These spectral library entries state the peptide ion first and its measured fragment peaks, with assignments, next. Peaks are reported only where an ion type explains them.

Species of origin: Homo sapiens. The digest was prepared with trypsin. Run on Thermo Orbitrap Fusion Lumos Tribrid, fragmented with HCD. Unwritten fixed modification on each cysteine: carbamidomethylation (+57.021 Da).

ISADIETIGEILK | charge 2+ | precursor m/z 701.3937
129.102(19.18) y1-H2O;
130.086(8.87) y1-NH3;
131.082(15.54) int(SA-CO);
147.112(26.22) y1;
159.076(28.47) int(SA);
173.128(67.72) a2;
183.113(55.96) b2-H2O;
187.072(17.85) int(AD);
201.123(100.00) b2;
215.138(12.07) int(TI);
229.117(11.71) int(DI);
243.134(17.96) int(IE);
244.164(13.01) a3;
254.150(25.76) b3-H2O;
260.197(35.69) y2;
272.160(11.55) b3;
274.103(85.60) int(SAD);
300.155(53.37) int(ADI);
358.162(8.04) int(DIE);
359.193(17.57) a4;
369.177(13.62) b4-H2O;
373.280(32.25) y3;
387.188(88.13) b4;
401.203(24.39) int(ETIG);
413.241(15.62) int(IGEI);
429.198(7.86) int(ADIE);
459.208(10.16) int(DIET);
502.325(16.65) y4;
559.345(83.94) y5;
672.431(35.60) y6;
712.351(11.05) b7-H2O;
773.477(85.30) y7;
884.510(25.49) y8-H2O;
902.518(82.42) y8;
1015.604(33.01) y9;
1130.630(20.10) y10;
1201.660(15.95) y11;
1288.692(20.15) y12
Certainty: 99%

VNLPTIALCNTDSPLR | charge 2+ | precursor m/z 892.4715
171.113(16.30) int(PT-CO);
175.119(16.93) y1;
181.097(15.89) int(PT-H2O);
197.092(23.05) b2-NH3;
199.108(21.97) int(PT);
214.118(100.00) b2;
294.181(25.85) int(LPT-H2O);
310.178(12.16) b3-NH3;
312.191(15.49) int(LPT);
327.204(14.37) b3;
383.228(17.74) int(PTIA);
472.287(80.47) y4;
802.396(20.61) y7;
962.438(64.79) y8;
1075.519(49.32) y9;
1146.558(69.43) y10;
1259.635(22.30) y11;
1360.688(28.08) y12;
1457.731(49.10) y13
Certainty: 99%

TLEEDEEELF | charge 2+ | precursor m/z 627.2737
88.039(2.62) Imm-D;
102.055(12.19) Imm-E;
120.081(100.00) Imm-F;
166.086(32.96) y1;
187.144(17.25) a2;
215.139(8.67) b2;
241.082(8.30) int(EE-H2O);
243.135(3.80) int(LE);
245.077(11.98) int(ED);
259.092(9.44) int(EE);
279.170(7.78) y2;
344.182(3.64) b3;
356.110(8.24) int(EED-H2O);
374.121(9.52) int(EED);
388.135(2.97) int(EEE);
455.220(3.42) b4-H2O;
473.226(2.38) b4;
503.161(6.62) int(EEDE);
570.240(2.41) b5-H2O;
588.253(2.34) b5;
846.343(2.38) b7
Certainty: 99%